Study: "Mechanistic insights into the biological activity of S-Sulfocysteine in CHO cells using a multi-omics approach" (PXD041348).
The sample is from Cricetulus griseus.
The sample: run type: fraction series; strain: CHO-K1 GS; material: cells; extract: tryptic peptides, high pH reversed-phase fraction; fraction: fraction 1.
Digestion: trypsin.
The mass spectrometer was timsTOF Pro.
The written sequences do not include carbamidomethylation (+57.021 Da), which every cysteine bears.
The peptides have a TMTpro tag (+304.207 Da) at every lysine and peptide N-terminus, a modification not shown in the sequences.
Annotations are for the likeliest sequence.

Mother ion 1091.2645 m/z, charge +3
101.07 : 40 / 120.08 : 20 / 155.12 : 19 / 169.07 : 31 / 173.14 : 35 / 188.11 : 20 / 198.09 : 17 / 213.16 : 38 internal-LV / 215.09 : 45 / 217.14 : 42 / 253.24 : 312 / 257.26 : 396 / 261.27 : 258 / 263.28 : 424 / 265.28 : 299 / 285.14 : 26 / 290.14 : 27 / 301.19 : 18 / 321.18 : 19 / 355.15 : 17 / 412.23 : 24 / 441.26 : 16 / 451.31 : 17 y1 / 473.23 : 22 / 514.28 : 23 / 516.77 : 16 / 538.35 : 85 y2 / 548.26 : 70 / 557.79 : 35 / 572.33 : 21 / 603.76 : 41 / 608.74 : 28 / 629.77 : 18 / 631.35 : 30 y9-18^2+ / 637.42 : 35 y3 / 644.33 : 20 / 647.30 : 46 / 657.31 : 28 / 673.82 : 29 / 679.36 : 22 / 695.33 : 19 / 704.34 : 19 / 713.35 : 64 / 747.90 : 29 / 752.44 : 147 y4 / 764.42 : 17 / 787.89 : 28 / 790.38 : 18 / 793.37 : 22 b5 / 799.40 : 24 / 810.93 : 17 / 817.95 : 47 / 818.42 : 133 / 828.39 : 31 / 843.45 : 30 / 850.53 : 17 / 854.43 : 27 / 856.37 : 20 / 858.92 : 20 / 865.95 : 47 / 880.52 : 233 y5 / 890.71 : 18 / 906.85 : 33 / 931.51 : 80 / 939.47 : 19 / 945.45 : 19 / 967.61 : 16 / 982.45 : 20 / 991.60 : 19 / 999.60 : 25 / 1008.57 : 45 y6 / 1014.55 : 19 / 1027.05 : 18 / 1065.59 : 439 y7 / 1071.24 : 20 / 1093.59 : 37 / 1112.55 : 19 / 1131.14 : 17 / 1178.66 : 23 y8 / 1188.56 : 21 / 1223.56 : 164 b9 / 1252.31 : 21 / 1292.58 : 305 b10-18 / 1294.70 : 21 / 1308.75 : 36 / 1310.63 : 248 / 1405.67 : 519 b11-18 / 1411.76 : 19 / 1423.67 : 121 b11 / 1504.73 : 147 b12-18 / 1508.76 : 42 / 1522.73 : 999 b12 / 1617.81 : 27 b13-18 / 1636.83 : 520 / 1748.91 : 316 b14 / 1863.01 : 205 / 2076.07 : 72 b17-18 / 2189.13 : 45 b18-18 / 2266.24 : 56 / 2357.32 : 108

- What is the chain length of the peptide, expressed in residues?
  25 residues.

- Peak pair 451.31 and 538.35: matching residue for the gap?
  The interval measures 87.04 and matches serine (S), residue mass 87.03.

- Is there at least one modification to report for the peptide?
  No modification to report.

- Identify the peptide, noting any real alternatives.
  GGCVDSTNQSLVLLLMTLGQQDVSK
ID confidence: fairly confident
Also possible: -